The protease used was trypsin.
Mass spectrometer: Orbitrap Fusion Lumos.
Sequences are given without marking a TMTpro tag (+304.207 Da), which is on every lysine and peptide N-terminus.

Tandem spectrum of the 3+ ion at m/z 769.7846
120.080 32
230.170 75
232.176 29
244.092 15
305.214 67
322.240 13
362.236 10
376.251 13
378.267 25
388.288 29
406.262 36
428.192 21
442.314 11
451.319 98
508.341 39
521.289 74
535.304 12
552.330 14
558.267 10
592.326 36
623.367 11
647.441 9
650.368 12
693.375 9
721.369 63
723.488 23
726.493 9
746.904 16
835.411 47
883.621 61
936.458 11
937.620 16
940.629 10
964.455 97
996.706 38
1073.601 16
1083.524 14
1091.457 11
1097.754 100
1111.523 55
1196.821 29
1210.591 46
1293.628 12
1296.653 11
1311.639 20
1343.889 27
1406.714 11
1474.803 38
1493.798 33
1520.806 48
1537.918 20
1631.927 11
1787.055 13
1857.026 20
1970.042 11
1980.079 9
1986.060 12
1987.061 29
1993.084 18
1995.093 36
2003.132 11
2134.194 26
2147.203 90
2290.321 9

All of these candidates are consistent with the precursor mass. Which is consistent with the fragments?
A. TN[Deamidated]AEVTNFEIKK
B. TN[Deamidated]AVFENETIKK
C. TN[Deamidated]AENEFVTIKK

Selected: C, TN[Deamidated]AENEFVTIKK. Ion matches (b and y): 11 for A, 12 for B and 18 for C.

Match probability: 99%
Marked peaks:
* 1097.754 = y4
* 451.319 = y1
* 964.455 = b6
* 521.289 = b2
* 305.214 = cleaved tag
* 721.369 = b4
* 883.621 = y2
* 1111.523 = b7
* 835.411 = b5
* 1210.591 = b8
* 996.706 = y3
* 406.262 = b1
* 592.326 = b3
* 120.080 = Imm-F
* 1196.821 = y5
* 1343.889 = y6
* 378.267 = a1
* 1311.639 = b9
* 1857.026 = b11
* 244.092 = int(EN)
* 1083.524 = a7
* 1787.055 = y10
* 1293.628 = b9-H2O
* 936.458 = a6
* 1406.714 = b10-H2O
* 442.314 = y2++
* 647.441 = int(TIK)
* 693.375 = a4